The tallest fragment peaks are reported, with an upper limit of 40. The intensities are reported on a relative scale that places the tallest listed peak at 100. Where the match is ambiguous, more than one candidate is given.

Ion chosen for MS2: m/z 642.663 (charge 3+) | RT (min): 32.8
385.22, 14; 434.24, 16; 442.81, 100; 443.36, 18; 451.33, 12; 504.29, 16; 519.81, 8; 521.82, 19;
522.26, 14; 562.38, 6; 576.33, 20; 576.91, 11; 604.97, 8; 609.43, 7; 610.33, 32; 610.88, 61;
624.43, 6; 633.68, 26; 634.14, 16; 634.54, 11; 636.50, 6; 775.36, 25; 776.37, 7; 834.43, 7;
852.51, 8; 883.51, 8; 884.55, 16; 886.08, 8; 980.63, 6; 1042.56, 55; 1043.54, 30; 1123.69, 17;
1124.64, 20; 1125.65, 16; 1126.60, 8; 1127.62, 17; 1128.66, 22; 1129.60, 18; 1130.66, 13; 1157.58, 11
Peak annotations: b(4)++ (385.22), b(5)++ (442.81), b(2)+ (504.29), b(7)++ (519.81), y(11)++ (521.82), b(8)++ (576.33), b(9)++ (604.97), b(10)++ (633.68), y(8)+ (775.36), y(8)+ iso1 (776.37), b(5)+ (884.55), y(11)+ (1042.56), y(11)+ iso1 (1043.54), y(12)+ (1157.58)
Assignment: (tmtpro)-AQHQDPGLGGTQEGAR (prob. 0.90)
Modifications: a TMTpro tag on the N-terminus
Chemical formula: C73[13C]7H129N25[15N]2O28
Calculated monoisotopic mass: 1924.9676 Da
Intensity explained: 48%
Bond coverage: 7 of 15
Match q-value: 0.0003
Protein: DnaJ homolog subfamily B member 2 (DNAJB2, P25686)
Position in protein: 289-304
Observed mass: 1924.967 Da

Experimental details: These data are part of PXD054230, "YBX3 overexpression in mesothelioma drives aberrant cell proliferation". Source organism: Homo sapiens. Experimental condition: material: cultured cells; mixed conditions: mesothelioma patient-derived cell lines 7T, 8T, 13T and healthy primary control cells. Protein cleavage by trypsin. The instrument in this experiment was Orbitrap Fusion Lumos; ions were fragmented by CID. Fragments were measured at unit resolution, so match them within 0.5 m/z.